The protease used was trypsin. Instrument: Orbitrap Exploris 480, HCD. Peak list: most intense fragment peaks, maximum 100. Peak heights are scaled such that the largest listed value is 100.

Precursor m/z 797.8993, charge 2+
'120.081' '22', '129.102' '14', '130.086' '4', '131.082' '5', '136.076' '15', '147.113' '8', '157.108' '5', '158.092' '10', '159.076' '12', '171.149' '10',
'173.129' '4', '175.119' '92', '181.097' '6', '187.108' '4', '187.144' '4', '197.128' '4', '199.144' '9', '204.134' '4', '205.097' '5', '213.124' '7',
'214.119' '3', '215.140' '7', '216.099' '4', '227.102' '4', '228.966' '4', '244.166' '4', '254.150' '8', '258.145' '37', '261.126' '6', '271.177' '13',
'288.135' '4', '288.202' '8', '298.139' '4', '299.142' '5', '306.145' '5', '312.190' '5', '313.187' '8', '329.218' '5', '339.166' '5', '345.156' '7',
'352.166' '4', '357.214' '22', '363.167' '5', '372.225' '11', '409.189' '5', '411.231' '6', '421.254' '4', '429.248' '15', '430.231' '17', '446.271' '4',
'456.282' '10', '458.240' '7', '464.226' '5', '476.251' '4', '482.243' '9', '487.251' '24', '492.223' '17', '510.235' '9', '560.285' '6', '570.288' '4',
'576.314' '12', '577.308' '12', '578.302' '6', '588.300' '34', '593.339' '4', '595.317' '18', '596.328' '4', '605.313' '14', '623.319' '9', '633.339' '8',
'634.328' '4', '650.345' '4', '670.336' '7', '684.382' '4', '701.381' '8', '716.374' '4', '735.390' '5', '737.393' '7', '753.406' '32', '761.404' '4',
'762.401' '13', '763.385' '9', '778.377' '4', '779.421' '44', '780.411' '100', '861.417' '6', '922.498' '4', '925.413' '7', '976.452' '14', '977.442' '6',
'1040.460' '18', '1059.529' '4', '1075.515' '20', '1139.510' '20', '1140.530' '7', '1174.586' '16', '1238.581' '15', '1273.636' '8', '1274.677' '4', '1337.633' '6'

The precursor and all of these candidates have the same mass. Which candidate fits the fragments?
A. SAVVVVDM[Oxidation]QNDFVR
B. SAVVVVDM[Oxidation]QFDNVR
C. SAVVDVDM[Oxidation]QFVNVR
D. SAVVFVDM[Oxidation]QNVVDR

SAVVVVDM[Oxidation]QNDFVR, choice A. The matched b and y ions number 13 for A, 11 for B, 6 for C and 6 for D.

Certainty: 0.99
Peak labels: 175.119 (y1) | 421.254 (y3) | 778.377 (y6) | 925.413 (y7) | 1040.460 (y8) | 1139.510 (y9) | 1238.581 (y10) | 1337.633 (y11) | 159.076 (b2) | 258.145 (b3) | 357.214 (b4) | 456.282 (b5) | 1059.529 (b10) | 157.108 (y1-H2O) | 158.092 (y1-NH3) | 861.417 (y7-CH4SO) | 976.452 (y8-CH4SO) | 1075.515 (y9-CH4SO) | 1174.586 (y10-CH4SO) | 131.082 (a2) | 329.218 (a4) | 120.081 (imm F)